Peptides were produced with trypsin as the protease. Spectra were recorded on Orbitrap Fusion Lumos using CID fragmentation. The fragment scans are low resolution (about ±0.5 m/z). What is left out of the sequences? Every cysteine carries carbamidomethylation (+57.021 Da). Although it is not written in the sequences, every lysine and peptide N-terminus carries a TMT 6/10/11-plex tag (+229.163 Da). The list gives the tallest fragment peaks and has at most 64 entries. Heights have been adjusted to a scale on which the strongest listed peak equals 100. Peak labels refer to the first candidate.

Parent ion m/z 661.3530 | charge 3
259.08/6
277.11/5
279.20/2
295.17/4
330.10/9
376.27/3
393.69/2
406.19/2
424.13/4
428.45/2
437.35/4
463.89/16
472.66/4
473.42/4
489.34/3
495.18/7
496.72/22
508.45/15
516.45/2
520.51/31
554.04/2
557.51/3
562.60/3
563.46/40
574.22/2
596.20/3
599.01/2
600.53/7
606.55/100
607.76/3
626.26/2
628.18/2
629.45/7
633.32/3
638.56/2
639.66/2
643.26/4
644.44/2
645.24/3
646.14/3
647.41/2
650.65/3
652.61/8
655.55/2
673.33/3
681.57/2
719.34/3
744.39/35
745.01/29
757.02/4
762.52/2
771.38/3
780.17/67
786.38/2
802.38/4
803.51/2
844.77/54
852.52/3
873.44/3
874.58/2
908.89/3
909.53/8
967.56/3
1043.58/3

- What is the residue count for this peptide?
  Residue count: 15.

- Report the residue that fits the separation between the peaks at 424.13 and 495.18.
  The distance between the peaks is 71.05, which fits the residue mass of alanine (A), 71.04.

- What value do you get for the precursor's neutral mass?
  With 1.00728 as the proton mass, (m/z − 1.00728) × 3 = 1981.037 Da.

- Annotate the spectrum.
  y2+ +EF: 295.17
y3+ +E: 424.13
y4+ +A: 495.18
y5+ +K: 852.52
y6+ +D: 967.56
b5+: 673.33
b6+ +I: 786.38
b7+ +S: 873.44
b9++ +AA: 508.45
b11++ +DK: 744.39
b12++ +A: 780.17
b13++ +E: 844.77
y2-H2O+: 277.11
y3-H2O+: 406.19
b8-H2O++: 463.89
a1+: 259.08
b7+ iso1: 874.58

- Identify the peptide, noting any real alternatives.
  1. GGVTEISAADKAEEF | almost certain, 99%

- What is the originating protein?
  Xaa-Pro aminopeptidase 1 (Xpnpep1, O54975), residues 355 to 369.

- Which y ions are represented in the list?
  y2, y3, y4, y5 and y6.